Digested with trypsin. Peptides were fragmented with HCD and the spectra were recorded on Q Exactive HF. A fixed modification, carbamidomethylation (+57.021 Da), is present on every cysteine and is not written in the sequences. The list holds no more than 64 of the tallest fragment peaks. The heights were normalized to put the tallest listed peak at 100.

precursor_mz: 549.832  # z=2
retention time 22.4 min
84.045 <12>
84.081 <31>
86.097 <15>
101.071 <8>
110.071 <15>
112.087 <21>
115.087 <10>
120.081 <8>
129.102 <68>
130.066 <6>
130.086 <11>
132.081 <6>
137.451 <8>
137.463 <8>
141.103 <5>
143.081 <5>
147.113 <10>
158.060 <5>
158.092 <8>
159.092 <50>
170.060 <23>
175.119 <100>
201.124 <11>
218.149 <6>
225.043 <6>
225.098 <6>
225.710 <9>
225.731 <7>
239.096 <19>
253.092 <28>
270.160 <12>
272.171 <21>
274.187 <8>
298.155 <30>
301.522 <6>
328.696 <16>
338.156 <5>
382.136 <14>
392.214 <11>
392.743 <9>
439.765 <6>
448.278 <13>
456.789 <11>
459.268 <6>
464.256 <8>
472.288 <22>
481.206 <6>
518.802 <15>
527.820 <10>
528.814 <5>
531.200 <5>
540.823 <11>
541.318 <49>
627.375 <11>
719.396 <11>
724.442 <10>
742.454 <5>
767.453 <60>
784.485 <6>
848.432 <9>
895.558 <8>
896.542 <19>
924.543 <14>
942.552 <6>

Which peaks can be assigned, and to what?
  175.119 y1
  767.453 y7-NH3
  159.092 imm W
  541.318 precursor-NH3++
  84.081 imm K-NH3
  298.155 b2-NH3
  472.288 y4
  112.087 imm R-NH3
  896.542 a8
  924.543 b8
  448.278 y8-NH3++
  540.823 precursor-H2O++
  627.375 b5
  456.789 y8++
  201.124 TV internal
  392.743 y7++
  158.092 y1-NH3
  274.187 y2
  784.485 y7

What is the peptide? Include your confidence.
- WKGVRPTVR	98%

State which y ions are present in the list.
y1, y2, y4, y7 and y8.

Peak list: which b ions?
b5 and b8.

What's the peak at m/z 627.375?
The m/z 627.375 peak is b5, meaning the first 5 residues (WKGVR), charge 1+.